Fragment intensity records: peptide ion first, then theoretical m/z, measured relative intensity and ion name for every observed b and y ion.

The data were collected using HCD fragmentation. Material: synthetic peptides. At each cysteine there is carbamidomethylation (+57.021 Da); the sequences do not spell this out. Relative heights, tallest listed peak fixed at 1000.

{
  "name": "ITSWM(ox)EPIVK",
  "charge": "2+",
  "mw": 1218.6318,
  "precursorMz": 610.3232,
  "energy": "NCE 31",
  "peakList": {"147.113": [250, "y1"],"215.139": [420, "b2"],"246.181": [190, "y2"],"359.265": [30, "y3"],"456.318": [610, "y4"],"459.741": [290, "y7(2+)"],"503.257": [150, "y8(2+)"],"553.781": [90, "y9(2+)"],"585.361": [230, "y5"],"732.396": [700, "y6"],"764.328": [30, "b6"],"861.381": [40, "b7"],"918.475": [370, "y7"],"1005.507": [1000, "y8"],"1106.555": [400, "y9"]}
}

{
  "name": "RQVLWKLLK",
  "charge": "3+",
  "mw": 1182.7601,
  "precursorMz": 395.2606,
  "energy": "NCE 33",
  "peakList": {"147.113": [380, "y1"],"260.197": [350, "y2"],"285.167": [720, "b2"],"342.203": [30, "b5(2+)"],"344.231": [20, "y5(2+)"],"373.281": [310, "y3"],"384.235": [1000, "b3"],"462.793": [180, "b7(2+)"],"497.319": [630, "b4"],"501.376": [250, "y4"],"519.335": [30, "b8(2+)"],"683.399": [300, "b5"],"687.455": [210, "y5"],"800.539": [30, "y6"],"811.494": [140, "b6"],"924.578": [20, "b7"]}
}

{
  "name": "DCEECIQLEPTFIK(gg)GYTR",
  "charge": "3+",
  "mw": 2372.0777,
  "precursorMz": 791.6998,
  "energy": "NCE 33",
  "peakList": {"175.119": [90, "y1"],"276.065": [240, "b2"],"276.167": [40, "y2"],"405.107": [110, "b3"],"439.230": [20, "y3"],"496.251": [290, "y4"],"499.775": [30, "y7(2+)"],"534.150": [110, "b4"],"550.298": [20, "y8(2+)"],"598.825": [250, "y9(2+)"],"694.181": [130, "b5"],"738.389": [300, "y5"],"807.265": [40, "b6"],"851.473": [210, "y6"],"935.323": [50, "b7"],"998.542": [220, "y7"],"1048.407": [20, "b8"],"1099.589": [160, "y8"],"1196.642": [1000, "y9"],"1325.685": [230, "y10"],"1438.769": [130, "y11"],"1566.828": [50, "y12"]}
}

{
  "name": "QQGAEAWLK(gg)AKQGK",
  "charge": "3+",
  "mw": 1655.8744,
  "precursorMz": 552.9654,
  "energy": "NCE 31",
  "peakList": {"147.113": [90, "y1"],"204.134": [140, "y2"],"257.124": [70, "b2"],"266.166": [10, "y5(2+)"],"332.193": [140, "y3"],"387.235": [150, "y6(2+)"],"443.777": [270, "y7(2+)"],"460.288": [120, "y4"],"531.325": [370, "y5"],"536.817": [400, "y8(2+)"],"572.335": [530, "y9(2+)"],"585.263": [20, "b6"],"636.857": [430, "y10(2+)"],"672.375": [170, "y11(2+)"],"700.886": [1000, "y12(2+)"],"755.892": [80, "b13(2+)"],"764.915": [50, "y13(2+)"],"773.463": [430, "y6"],"884.426": [20, "b8"],"886.547": [240, "y7"],"1072.626": [90, "y8"],"1143.663": [30, "y9"]}
}